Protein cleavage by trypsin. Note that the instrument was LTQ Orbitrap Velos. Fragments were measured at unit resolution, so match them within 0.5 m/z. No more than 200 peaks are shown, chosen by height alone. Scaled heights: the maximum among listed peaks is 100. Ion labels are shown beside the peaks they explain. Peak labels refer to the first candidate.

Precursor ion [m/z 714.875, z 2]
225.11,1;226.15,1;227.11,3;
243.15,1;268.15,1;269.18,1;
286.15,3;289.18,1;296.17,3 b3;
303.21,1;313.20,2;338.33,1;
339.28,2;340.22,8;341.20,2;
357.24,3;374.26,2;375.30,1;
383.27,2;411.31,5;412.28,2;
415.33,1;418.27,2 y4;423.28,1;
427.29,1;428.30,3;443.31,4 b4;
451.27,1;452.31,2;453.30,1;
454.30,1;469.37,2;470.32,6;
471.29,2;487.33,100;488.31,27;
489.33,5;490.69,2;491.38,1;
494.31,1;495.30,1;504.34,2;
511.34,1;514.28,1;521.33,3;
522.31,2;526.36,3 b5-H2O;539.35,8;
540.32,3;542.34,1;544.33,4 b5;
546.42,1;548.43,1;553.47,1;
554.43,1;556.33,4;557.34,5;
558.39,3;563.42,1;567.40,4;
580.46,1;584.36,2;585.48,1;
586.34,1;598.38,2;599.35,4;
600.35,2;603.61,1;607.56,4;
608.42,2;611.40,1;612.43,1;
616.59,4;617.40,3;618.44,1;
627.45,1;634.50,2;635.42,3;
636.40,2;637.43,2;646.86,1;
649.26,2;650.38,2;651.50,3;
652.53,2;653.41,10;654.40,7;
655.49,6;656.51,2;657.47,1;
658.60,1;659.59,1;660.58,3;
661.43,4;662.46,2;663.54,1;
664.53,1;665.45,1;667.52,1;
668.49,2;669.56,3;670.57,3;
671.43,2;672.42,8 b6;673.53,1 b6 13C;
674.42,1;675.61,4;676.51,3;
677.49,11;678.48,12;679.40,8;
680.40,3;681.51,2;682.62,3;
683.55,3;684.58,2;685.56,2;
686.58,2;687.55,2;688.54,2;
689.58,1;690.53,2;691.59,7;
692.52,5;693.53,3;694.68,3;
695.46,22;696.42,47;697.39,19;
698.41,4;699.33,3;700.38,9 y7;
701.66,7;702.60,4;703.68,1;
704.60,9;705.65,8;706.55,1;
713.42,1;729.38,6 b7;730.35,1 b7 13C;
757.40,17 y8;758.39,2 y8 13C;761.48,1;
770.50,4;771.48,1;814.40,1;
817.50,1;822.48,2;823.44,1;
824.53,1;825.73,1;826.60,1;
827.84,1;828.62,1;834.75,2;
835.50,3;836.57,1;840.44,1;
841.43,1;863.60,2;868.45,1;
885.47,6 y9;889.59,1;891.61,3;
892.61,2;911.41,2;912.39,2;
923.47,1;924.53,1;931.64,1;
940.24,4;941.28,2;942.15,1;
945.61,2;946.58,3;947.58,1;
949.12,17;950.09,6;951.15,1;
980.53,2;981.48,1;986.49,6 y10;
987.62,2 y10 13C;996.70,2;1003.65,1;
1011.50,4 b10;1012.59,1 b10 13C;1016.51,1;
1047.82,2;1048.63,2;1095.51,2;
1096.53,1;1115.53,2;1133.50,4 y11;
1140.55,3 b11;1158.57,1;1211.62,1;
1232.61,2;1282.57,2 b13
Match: [+26.0157]-VAVFTQGPNAEAAK
Certainty: 90%
Could also be: none found
Intensity explained: 12%
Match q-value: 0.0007
Observed mass: 1427.735 Da
Order not fixed by the main ion series: V1-V3, P8-A10